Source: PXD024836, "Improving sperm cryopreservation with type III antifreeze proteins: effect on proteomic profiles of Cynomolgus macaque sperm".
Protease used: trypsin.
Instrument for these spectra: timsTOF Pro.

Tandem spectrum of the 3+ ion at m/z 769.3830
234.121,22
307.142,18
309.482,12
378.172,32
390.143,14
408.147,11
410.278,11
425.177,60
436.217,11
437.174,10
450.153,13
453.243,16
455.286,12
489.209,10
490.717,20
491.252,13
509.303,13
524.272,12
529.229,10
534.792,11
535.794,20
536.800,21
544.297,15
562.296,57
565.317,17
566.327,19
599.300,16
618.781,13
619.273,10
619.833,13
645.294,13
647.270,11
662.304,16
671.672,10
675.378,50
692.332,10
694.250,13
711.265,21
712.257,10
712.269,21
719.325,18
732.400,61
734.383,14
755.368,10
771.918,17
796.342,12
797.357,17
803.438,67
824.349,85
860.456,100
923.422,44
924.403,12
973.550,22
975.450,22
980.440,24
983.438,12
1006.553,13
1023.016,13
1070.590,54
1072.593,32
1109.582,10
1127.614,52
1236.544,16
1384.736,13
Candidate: NFYGGN[Deamidated]GIVGAQGPLGAGIALAC[Carbamidomethyl]K
Confidence: strong, 90%
Alternatives: none
PTMs: deamidation on N6 and carbamidomethylation on C23 | Intensity explained: 61% | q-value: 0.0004 | Measured neutral mass: 2305.127 Da
Fragment ions: 307.142 -> y2 | 378.172 -> y3 | 491.252 -> y4 | 562.296 -> y5 | 675.378 -> y6 | 732.400 -> y7 | 803.438 -> y8 | 860.456 -> y9 | 973.550 -> y10 | 1070.590 -> y11 | 535.794 -> y11 2+ | 1127.614 -> y12 | 1023.016 -> y22 2+ | 425.177 -> b3 | 711.265 -> b7 | 824.349 -> b8 | 923.422 -> b9 | 980.440 -> b10 | 1236.544 -> b13 | 619.833 -> y13-NH3 2+ | 408.147 -> b3-NH3 | 694.250 -> b7-NH3 | 234.121 -> a2 | 509.303 -> int(PLGAGI)